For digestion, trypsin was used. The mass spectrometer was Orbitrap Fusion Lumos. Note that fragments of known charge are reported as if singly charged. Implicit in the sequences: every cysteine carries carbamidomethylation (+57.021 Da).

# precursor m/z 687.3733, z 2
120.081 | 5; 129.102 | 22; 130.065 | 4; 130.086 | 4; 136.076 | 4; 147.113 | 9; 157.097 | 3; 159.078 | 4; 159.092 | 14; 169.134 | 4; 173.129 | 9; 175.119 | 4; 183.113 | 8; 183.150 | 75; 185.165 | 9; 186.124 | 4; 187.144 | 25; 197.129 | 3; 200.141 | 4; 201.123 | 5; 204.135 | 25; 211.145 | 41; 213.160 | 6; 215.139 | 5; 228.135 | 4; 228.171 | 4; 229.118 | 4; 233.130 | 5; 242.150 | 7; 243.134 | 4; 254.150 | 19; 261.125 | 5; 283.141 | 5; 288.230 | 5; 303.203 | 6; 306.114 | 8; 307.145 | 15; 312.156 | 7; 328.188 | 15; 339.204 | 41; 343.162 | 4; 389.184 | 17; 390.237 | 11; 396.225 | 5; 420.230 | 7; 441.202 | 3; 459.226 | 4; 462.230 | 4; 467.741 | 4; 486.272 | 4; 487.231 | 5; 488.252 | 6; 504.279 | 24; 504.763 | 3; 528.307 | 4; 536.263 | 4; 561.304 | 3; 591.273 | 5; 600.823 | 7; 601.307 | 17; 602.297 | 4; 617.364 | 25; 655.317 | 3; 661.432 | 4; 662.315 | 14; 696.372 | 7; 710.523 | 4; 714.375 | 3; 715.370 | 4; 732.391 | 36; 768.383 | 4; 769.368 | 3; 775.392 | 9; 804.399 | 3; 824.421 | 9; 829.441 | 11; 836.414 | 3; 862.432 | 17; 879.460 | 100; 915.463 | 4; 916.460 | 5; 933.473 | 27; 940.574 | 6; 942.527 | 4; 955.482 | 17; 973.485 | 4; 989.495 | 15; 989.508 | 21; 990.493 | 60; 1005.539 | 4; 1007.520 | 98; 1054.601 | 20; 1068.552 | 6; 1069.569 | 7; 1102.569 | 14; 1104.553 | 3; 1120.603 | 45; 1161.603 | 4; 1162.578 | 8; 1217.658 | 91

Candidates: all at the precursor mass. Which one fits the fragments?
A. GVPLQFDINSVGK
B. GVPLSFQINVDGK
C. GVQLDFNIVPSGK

A. Matched b and y ions: 13 for A, 7 for B and 4 for C.

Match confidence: 99%
Peak assignments: [(879.460, "y(8)"), (1007.520, "y(9)"), (1217.658, "y(11)"), (183.150, "int. PL-CO"), (990.493, "y(9)-NH3"), (1120.603, "y(10)"), (211.145, "int. PL"), (339.204, "int. PLQ"), (732.391, "y(7)"), (204.135, "y(2)"), (617.364, "y(6)"), (504.279, "y(5)"), (129.102, "a(2)"), (989.508, "y(9)-H2O"), (254.150, "b(3)"), (862.432, "y(8)-NH3"), (390.237, "y(4)"), (147.113, "y(1)"), (600.823, "y(11)-NH3++"), (242.150, "int. LQ"), (303.203, "y(3)"), (201.123, "int. DI-CO"), (120.081, "F immonium"), (200.141, "int. IN-CO"), (169.134, "int. VP-CO"), (186.124, "y(2)-H2O"), (130.086, "y(1)-NH3"), (228.135, "int. IN"), (229.118, "int. DI"), (715.370, "y(7)-NH3"), (343.162, "int. DIN"), (486.272, "y(5)-H2O"), (157.097, "b(2)"), (714.375, "y(7)-H2O"), (197.129, "int. VP")]